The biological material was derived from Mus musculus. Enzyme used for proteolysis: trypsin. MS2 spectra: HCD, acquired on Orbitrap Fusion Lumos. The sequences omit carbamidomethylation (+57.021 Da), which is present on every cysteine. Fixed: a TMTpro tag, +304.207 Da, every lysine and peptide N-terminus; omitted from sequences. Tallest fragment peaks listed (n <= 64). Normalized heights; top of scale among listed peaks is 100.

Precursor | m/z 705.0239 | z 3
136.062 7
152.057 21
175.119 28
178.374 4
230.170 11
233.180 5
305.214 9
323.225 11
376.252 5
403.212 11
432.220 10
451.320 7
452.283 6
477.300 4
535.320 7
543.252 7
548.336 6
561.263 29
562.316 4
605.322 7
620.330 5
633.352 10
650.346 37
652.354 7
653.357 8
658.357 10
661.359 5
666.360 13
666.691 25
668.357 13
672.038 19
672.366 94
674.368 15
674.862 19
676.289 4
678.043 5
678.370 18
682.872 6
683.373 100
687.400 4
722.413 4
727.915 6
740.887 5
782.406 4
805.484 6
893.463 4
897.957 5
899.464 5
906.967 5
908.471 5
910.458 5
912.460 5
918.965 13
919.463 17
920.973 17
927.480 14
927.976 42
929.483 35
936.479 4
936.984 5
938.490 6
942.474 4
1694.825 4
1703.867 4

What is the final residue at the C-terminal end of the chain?
Residue: arginine (R).

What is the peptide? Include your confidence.
FT[+79.9663]DTRKDEQER
Confidence: very likely, 85%
Next best: FTDT[+79.9663]RKDEQER (long shot, 15%)

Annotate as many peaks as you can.
683.373 = y8^2+ | 672.366 = p-H3PO4^3+ | 650.346 = b3-H3PO4 | 561.263 = y4 | 175.119 = y1 | 674.862 = y8-NH3^2+ | 674.368 = y8-H2O^2+ | 432.220 = y3 | 305.214 = tag ion | 543.252 = y4-H2O | 535.320 = b2-H3PO4 | 805.484 = internal DTRK | 548.336 = internal KD | 452.283 = b1 | 727.915 = b7-H3PO4^2+ | 740.887 = y9^2+ | 782.406 = y10-H3PO4^2+ | 676.289 = y5

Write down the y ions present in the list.
y1, y3, y4, y5, y8 and y9.